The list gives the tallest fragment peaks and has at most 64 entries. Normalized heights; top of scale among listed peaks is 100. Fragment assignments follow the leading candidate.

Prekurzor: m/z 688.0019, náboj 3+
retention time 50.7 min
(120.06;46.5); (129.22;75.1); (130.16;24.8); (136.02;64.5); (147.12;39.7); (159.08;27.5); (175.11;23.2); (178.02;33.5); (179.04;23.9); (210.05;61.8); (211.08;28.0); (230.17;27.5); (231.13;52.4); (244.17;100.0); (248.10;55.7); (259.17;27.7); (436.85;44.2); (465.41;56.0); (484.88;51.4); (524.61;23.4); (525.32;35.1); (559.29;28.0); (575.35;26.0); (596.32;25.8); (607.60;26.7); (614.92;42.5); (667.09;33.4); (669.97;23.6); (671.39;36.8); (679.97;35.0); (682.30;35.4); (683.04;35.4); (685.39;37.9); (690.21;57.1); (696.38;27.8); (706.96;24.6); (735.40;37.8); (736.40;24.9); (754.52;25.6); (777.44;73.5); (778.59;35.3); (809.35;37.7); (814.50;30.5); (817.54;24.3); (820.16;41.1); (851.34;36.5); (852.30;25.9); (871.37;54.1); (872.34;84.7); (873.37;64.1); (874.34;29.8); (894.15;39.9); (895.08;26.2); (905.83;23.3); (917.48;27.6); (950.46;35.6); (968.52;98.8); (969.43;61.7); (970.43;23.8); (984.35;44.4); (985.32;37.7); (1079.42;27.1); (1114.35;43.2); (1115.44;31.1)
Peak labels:
| m/z | ion |
|---|---|
| 147.12 | y1 |
| 248.10 | y2 |
| 814.50 | y7 |
| 871.37 | y8 |
| 968.52 | y9 |
| 484.88 | y9(2+) |
| 735.40 | y14(2+) |
| 894.15 | y17(2+) |
| 696.38 | b6 |
| 230.17 | y2-H2O |
| 259.17 | b2-NH3 |
| 575.35 | b5-H2O |
| 596.32 | b11(2+) or y17(3+) |
| 682.30 | p-H2O(3+) |
| 120.06 | immonium F |
| 136.02 | immonium Y |
| 969.43 | y9+i |
Best candidate: QFGPYCGHGFPGPLNIETK [99%]
Mods: none; Monoisotopic mass: 2060.9778 Da; Error: +2.9 ppm; Bond coverage: 8 of 18; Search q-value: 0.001; From protein: Complement C1s subcomponent (C1S, P09871); Protein positions: 246-264; Taxon: Homo sapiens

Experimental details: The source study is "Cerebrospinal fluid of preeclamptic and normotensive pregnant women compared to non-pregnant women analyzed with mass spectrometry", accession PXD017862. Sample from Homo sapiens. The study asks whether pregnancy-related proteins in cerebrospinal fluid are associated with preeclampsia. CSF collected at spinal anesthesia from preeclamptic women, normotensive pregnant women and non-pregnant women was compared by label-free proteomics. Conditions of this sample: material: cerebrospinal fluid. The proteins were cleaved with trypsin. Acquisition details: instrument Orbitrap Fusion Lumos, fragmentation HCD. Fragments were measured at unit resolution, so match them within 0.5 m/z.